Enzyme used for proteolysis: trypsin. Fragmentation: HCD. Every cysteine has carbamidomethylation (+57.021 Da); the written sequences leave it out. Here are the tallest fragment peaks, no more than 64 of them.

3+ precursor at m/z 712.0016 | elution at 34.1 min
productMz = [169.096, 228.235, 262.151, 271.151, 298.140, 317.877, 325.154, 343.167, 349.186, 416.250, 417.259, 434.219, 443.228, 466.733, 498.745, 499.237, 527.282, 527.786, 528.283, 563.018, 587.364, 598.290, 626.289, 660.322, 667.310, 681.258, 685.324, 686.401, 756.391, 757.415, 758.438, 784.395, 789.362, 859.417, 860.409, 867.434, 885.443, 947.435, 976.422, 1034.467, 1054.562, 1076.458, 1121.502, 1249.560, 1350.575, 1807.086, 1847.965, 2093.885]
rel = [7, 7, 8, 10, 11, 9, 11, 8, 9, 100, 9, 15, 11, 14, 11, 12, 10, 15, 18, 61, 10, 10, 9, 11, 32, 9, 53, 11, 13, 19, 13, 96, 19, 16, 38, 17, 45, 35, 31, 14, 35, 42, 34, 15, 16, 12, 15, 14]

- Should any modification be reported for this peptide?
  Yes: deamidation on Q14.

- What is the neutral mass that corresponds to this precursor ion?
  Result 2132.983 Da; calc: (m/z − 1.00728) × 3.

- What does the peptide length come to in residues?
  Peptide length = 20 residues.

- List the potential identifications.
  {"RNPETSVTQSSSAQ[Deamidated]DEPATK": "99%"}

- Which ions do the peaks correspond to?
    416.250 y4
  784.395 b7
  685.324 b6
  885.443 b8
  860.409 y8
  947.435 y9
  1121.502 y11
  667.310 b6-H2O
  789.362 y7
  867.434 b8-H2O
  1249.560 y12
  434.219 b8-H2O++
  1034.467 y10
  443.228 b8++
  298.140 int. EPA
  498.745 b9-NH3++
  660.322 y6
  598.290 b5
  271.151 b2
  527.282 y5-H2O
  343.167 b6++
  169.096 int. PA

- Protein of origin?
  Pre-mRNA-splicing factor CWC22 homolog (CWC22, Q9HCG8), residues 97 to 116.